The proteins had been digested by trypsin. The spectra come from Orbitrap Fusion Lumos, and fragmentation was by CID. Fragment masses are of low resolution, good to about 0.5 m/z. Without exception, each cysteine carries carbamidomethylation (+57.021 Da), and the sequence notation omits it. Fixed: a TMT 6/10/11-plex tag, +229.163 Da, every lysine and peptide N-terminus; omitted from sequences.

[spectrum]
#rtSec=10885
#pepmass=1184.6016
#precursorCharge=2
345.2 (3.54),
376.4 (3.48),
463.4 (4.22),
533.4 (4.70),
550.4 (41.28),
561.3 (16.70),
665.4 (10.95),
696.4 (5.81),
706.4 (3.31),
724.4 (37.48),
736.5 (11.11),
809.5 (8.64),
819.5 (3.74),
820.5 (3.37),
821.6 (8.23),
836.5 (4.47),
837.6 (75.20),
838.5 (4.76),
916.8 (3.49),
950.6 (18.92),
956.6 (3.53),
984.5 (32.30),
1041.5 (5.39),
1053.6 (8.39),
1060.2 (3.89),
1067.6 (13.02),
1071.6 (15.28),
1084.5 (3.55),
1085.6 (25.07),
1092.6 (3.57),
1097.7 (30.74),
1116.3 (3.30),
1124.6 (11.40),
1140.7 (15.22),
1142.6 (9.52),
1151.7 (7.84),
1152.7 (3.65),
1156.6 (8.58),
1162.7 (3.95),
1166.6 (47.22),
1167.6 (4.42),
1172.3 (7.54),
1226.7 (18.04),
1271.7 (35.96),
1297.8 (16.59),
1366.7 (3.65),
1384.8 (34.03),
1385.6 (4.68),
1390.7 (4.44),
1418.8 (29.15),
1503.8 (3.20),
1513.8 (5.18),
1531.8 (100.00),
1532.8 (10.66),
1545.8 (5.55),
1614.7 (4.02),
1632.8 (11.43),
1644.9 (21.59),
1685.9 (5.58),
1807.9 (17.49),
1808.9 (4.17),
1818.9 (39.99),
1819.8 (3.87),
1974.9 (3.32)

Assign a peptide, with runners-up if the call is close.
DSEYIFSAEFITADSSK (0.99)

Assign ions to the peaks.
345.2 = b1 | 376.4 = y1 | 463.4 = y2 | 550.4 = y3 | 561.3 = b3 | 665.4 = y4 | 696.4 = a4 | 706.4 = b4-H2O | 724.4 = b4 | 736.5 = y5 | 809.5 = a5 | 837.6 = y6 | 838.5 = y6 isotope | 950.6 = y7 | 956.6 = a6 | 984.5 = b6 | 1053.6 = b7-H2O | 1071.6 = b7 | 1097.7 = y8 | 1124.6 = b8-H2O | 1142.6 = b8 | 1226.7 = y9 | 1271.7 = b9 | 1297.8 = y10 | 1366.7 = y11-H2O | 1384.8 = y11 | 1385.6 = y11 isotope | 1390.7 = a10 | 1418.8 = b10 | 1503.8 = a11 | 1531.8 = y12 | 1532.8 = y12 isotope | 1614.7 = b12-H2O | 1632.8 = b12 | 1644.9 = y13 | 1685.9 = b13-H2O | 1807.9 = y14 | 1808.9 = y14 isotope | 1818.9 = b14 | 1819.8 = b14 isotope | 1974.9 = b16-H2O

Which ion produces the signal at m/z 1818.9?
m/z 1818.9 is assigned as b14, that is, the first 14 residues (DSEYIFSAEFITAD), charge 1+.